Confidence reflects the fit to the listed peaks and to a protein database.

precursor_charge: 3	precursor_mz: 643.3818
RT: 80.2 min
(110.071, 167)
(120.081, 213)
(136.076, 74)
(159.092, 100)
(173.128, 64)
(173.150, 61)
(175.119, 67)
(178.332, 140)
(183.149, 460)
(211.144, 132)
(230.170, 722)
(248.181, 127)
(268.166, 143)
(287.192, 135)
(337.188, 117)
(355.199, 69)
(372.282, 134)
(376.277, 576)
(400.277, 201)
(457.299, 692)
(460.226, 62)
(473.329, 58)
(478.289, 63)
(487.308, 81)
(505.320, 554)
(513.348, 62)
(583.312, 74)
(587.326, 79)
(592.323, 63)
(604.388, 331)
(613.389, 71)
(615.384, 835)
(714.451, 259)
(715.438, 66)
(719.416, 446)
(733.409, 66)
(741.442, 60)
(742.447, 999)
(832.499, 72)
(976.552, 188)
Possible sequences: {"[TMT6plex]-GIGWVPIGSVEVEK[TMT6plex]": "very strong"}
PTMs: a TMT 6/10/11-plex tag on the N-terminus and a TMT 6/10/11-plex tag on K14 | Calculated monoisotopic mass: 1927.1184 Da | Precursor mass error: +2.7 ppm | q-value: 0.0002 | From protein: Nebulin (NEB, P20929) | Residues: 3879-3892 | Precursor neutral mass: 1927.124 Da
Labelled peaks: 159.092 is imm. W, 183.149 is internal PI-CO, 211.144 is internal PI, 230.170 is whole tag, 268.166 is internal PIG, 287.192 is b1, 355.199 is internal PIGS, 372.282 is a2, 376.277 is y1, 400.277 is b2, 457.299 is b3, 487.308 is y2-H2O, 505.320 is y2, 583.312 is internal PIGSVE, 604.388 is y3, 714.451 is a5, 742.447 is b5, 832.499 is y5, 976.552 is y7

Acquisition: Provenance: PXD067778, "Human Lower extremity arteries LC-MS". This one is from Homo sapiens. Sample details: material: lower extremity artery. For digestion, trypsin was used. How were the spectra acquired? On TripleTOF 5600, using HCD.